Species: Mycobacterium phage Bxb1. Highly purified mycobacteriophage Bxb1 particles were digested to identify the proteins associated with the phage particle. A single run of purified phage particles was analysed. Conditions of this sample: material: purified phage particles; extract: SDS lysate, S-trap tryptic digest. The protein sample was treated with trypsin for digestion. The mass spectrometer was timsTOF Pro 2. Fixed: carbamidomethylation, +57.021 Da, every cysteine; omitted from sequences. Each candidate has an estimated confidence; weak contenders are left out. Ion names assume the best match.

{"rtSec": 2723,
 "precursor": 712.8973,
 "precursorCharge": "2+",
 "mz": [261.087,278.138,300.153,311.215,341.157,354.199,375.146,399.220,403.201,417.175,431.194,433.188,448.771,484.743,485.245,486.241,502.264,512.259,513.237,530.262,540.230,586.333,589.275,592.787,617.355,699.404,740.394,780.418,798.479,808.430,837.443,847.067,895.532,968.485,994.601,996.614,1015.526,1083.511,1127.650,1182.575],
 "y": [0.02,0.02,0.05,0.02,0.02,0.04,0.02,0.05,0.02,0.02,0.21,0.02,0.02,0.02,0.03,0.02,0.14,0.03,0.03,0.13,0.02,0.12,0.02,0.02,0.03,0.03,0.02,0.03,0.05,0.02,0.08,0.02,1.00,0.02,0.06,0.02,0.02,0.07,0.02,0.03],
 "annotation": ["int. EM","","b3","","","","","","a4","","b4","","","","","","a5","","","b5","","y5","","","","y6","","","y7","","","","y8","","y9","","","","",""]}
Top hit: GLEMVPVIPISNR
Probability correct: 0.99
Chemical formula: C63H109N17O18S | Mass error: -4.0 ppm | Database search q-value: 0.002 | From protein: Portal protein (11, Q9B0B0) | Organism: Mycobacterium phage | Peptide ends: one end was not made by the enzyme